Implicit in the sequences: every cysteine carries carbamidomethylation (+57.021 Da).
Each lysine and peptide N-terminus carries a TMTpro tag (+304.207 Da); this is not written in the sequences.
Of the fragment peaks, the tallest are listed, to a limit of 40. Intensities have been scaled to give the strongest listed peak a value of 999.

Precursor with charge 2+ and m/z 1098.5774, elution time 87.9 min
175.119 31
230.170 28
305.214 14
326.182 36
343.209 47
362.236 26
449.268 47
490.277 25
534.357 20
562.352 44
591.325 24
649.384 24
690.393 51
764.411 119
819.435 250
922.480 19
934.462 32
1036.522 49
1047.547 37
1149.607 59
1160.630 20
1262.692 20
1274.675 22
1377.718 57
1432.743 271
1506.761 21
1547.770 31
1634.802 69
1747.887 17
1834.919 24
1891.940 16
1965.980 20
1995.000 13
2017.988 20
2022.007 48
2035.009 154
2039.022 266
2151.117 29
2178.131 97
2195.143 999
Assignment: GSISDGTNILDEVTFPAR (confidence 0.99)
Mods: only the fixed ones
Chemical formula: C89[13C]7H155N23[15N]2O33
Calculated mass: 2195.1395 Da
Error: +0.4 ppm
Matched intensity: 47%
Backbone bonds with an ion: 15 of 17
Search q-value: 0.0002
Source protein: Modulator of VRAC current 1 (Mlc1, D4ABB2)
Protein positions: 218-235
Neutral mass: 2195.140 Da
Stretches of unproven order: G6-T7, P16-A17
Peak identities:
1432.743  y13
819.435  y7
764.411  b5
1634.802  y15
1149.607  b9
1377.718  b11
690.393  y6
1036.522  b8
343.209  y3
449.268  b2
562.352  b3
1047.547  y9
326.182  y3-NH3
934.462  y8
175.119  y1
1547.770  y14
362.236  b1
490.277  y4
649.384  b4
1834.919  y17
591.325  y5
1274.675  y11
1506.761  b12
1262.692  b10
534.357  a3
1160.630  y10
922.480  b7
1747.887  y16
305.214  tag ion

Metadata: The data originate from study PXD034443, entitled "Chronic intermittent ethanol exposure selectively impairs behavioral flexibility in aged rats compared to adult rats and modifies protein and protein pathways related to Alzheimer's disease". Sample source (organism): Rattus norvegicus. The sample: material: hippocampus; time: young adult (8 weeks old at start); tmt mix: ethanol gavage and water gavage rats; fraction: 21. Digestion enzyme: trypsin. Instrument = Q Exactive HF.